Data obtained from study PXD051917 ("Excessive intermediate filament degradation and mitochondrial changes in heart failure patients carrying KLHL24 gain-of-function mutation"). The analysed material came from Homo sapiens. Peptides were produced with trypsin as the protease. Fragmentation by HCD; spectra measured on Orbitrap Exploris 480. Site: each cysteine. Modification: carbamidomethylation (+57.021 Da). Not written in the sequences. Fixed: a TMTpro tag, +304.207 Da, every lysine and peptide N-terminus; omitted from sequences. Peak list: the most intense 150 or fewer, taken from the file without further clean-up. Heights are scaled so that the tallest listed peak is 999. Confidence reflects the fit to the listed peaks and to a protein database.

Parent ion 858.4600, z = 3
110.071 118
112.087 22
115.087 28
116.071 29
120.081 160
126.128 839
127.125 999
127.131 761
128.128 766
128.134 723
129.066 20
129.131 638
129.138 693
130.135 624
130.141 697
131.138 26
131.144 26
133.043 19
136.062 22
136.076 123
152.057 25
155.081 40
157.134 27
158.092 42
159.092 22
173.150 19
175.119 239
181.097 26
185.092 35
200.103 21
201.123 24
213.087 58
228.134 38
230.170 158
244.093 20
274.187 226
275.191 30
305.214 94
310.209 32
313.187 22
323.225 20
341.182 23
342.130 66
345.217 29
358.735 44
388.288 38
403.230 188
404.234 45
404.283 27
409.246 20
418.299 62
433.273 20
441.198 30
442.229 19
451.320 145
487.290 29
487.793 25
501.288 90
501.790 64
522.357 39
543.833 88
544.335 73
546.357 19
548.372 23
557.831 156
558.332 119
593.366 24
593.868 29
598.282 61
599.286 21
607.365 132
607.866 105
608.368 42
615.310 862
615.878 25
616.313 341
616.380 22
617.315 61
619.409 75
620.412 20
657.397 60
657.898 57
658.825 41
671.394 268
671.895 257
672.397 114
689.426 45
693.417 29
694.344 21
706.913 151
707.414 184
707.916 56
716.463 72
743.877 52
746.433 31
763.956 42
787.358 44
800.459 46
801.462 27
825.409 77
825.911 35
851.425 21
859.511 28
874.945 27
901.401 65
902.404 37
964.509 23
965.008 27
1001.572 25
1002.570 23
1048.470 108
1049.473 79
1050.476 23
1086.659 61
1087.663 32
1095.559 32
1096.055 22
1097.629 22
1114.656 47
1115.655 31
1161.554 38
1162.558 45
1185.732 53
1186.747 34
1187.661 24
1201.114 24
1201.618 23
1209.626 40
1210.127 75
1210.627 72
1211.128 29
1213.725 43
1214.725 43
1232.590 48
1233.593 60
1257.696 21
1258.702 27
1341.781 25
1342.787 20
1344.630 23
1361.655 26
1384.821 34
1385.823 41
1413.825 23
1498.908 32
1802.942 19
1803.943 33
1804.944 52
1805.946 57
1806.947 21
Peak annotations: [(175.119, "y1"), (274.187, "y2"), (403.230, "y3"), (615.310, "y5"), (787.358, "y7"), (901.401, "y8"), (1048.470, "y9"), (1161.554, "y10"), (1232.590, "y11"), (418.299, "b1"), (689.426, "b3"), (345.217, "b3(2+)"), (409.246, "b4(2+)"), (1001.572, "b6"), (501.288, "b6(2+)"), (1114.656, "b7"), (557.831, "b7(2+)"), (1213.725, "b8"), (607.365, "b8(2+)"), (1341.781, "b9"), (671.394, "b9(2+)"), (706.913, "b10(2+)"), (158.092, "y1-NH3"), (598.282, "y5-NH3"), (800.459, "b4-NH3"), (1097.629, "b7-NH3"), (1086.659, "a7"), (1185.732, "a8"), (185.092, "internal PS"), (200.103, "internal QA"), (201.123, "internal SL"), (213.087, "internal DP"), (228.134, "internal VQ"), (244.093, "internal DQ"), (313.187, "internal QAI"), (342.130, "internal PDE"), (441.198, "internal PDEV"), (112.087, "imm. R-NH3"), (120.081, "imm. F"), (305.214, "intact tag"), (126.128, "tag reporter"), (127.125, "tag reporter"), (127.131, "tag reporter"), (128.128, "tag reporter"), (128.134, "tag reporter"), (129.131, "tag reporter"), (129.138, "tag reporter"), (130.135, "tag reporter"), (130.141, "tag reporter"), (131.138, "tag reporter"), (131.144, "tag reporter"), (275.191, "y2 M+1"), (404.234, "y3 M+1"), (501.790, "b6(2+) M+1"), (558.332, "b7(2+) M+1"), (599.286, "y5-NH3 M+1"), (607.866, "b8(2+) M+1"), (608.368, "b8(2+) M+2"), (616.313, "y5 M+1"), (617.315, "y5 M+2"), (671.895, "b9(2+) M+1"), (672.397, "b9(2+) M+2"), (707.414, "b10(2+) M+1"), (707.916, "b10(2+) M+2"), (801.462, "b4-NH3 M+1"), (902.404, "y8 M+1"), (1002.570, "b6 M+1"), (1049.473, "y9 M+1"), (1050.476, "y9 M+2"), (1087.663, "a7 M+1"), (1115.655, "b7 M+1"), (1162.558, "y10 M+1"), (1214.725, "b8 M+1"), (1233.593, "y11 M+1"), (1342.787, "b9 M+1")]
Best match: LRDQPSLVQAIFNGDPDEVR
Match confidence: confident, 99%
Error: +0.5 ppm; Intensity explained: 81%; Bonds covered: 15 of 19; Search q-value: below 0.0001; Protein match: Serine/threonine-protein phosphatase 6 regulatory ankyrin repeat subunit A (ANKRD28, O15084); Residues: 6-25